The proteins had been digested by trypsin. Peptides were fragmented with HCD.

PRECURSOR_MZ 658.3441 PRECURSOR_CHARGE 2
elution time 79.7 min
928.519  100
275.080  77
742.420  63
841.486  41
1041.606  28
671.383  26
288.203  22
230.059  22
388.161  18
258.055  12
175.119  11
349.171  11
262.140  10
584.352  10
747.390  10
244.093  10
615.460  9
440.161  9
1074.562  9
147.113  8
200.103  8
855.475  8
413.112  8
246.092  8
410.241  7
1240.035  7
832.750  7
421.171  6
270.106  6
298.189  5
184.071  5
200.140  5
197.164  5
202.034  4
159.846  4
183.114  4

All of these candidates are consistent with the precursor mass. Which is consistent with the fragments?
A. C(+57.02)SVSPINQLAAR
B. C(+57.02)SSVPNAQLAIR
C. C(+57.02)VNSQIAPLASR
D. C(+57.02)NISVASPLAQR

D
b and y ion matches: 1 for A, 2 for B, 1 for C and 9 for D.

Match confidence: very high, 99%
Fragment assignments: y1 = 175.12; int. AQ = 200.10; b2-17 = 258.06; b2 = 275.08; b3 = 388.16; int. PLAQ = 410.24; y5 = 584.35; y6 = 671.38; y7 = 742.42; y8 = 841.49; y9 = 928.52; y10 = 1041.61